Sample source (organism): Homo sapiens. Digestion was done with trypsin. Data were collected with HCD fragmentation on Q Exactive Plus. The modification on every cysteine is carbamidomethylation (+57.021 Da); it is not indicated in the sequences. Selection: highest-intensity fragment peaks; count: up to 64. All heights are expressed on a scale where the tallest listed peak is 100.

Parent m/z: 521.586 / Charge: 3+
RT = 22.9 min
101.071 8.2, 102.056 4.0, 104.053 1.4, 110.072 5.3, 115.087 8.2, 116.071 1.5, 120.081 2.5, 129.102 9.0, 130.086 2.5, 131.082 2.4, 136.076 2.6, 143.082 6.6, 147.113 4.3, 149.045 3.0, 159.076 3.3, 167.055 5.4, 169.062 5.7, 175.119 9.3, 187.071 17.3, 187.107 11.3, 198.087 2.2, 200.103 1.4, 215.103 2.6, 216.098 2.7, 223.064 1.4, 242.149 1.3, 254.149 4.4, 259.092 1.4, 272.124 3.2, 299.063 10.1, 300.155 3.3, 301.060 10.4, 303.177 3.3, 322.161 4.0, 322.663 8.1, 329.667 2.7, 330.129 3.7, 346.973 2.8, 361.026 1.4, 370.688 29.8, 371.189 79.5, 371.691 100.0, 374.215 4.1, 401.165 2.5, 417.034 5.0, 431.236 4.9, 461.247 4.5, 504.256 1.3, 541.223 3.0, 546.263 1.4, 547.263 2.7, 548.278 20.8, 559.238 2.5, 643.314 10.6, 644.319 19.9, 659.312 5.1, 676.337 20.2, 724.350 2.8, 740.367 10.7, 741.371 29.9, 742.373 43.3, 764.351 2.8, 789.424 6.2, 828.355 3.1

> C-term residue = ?
R (arginine).

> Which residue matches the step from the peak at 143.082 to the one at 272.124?
The residue mass of glutamate (E) is 129.043, which matches the gap of 129.042.

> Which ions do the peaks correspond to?
y1 175.12
y2 303.18
y3 374.22
y4 461.25
y5 548.28
y6 676.34
y7 789.42
b2 143.08
b3 272.12
b4 401.17
b6 559.24
y6-NH3 659.31
y6-H2O 2+ 329.67
b6-H2O 541.22
a2 115.09
immonium Q 101.07
immonium E 102.06

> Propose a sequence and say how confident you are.
AAEESASQIQSSAQR, 99%